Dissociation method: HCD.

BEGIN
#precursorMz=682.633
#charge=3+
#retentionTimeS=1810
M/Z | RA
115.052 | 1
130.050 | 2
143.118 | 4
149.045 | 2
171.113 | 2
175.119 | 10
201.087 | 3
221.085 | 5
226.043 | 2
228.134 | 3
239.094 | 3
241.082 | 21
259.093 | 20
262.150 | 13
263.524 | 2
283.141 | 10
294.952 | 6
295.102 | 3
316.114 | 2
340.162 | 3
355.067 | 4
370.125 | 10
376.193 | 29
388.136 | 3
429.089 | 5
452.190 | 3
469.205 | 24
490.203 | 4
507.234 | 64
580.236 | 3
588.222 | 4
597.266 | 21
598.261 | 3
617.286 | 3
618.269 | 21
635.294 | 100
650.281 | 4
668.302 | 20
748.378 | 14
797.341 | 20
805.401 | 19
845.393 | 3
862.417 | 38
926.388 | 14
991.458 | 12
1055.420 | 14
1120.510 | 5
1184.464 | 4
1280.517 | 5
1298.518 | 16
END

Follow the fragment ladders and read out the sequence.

The 3+ precursor ion, m/z 682.633, has neutral mass 2044.877 Da.

Start at 19.018 (water plus a proton) and follow the y series from the C-terminus:
y1 175.119: +156.101 = R
y2 262.150: +87.031 = S
y3 376.193: +114.043 = N
y4 507.234: +131.041 = M
y5 635.294: +128.060 = Q
y6 748.378: +113.084 = L/I
y7 805.401: +57.023 = G
y8 862.417: +57.016 = G
y9 991.458: +129.041 = E
y10 1120.510: +129.052 = E
The last y ion falls 925.37 short of MH+, which corresponds to residues not identified by this step

b ladder (N-terminus first), start = proton (1.007):
b 283.141: +282.134 = residues not identified by this step
b 340.162: +57.021 = G
b 469.205: +129.043 = E
b 597.266: +128.061 = Q
b 668.302: +71.036 = A
b 797.341: +129.039 = E
b 926.388: +129.047 = E
b 1055.420: +129.032 = E
b 1184.464: +129.044 = E
b 1298.518: +114.054 = a mass that would fit N, or G + G

Result: [gap 282.134]GEQAEEEEGGLQMNSR, incomplete where a mass is shown. I and L are not distinguished.

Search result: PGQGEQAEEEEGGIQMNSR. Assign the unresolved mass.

PGQ accounts for the 282.134 gap (calc. 282.133).
The whole peptide comes to 2044.876 Da, against 2044.877 measured.

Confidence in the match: 99%
Peak assignments: 115.052 [GG internal], 143.118 [GI-28 internal], 171.113 [GI internal], 175.119 [y1], 201.087 [AE internal], 228.134 [GGI internal], 241.082 [EE-18 internal], 259.093 [EE internal], 262.150 [y2], 283.141 [b3], 316.114 [EEG internal], 340.162 [b4], 370.125 [EEE-18 internal], 376.193 [y3], 388.136 [EEE internal], 469.205 [b5], 490.203 [y4-17], 507.234 [y4], 580.236 [b6-17], 597.266 [b6], 617.286 [y5-18], 618.269 [y5-17], 635.294 [y5], 650.281 [b7-18], 668.302 [b7], 748.378 [y6], 797.341 [b8], 805.401 [y7], 845.393 [y8-17], 862.417 [y8], 926.388 [b9], 991.458 [y9], 1055.420 [b10], 1120.510 [y10], 1184.464 [b11], 1280.517 [b13-18], 1298.518 [b13]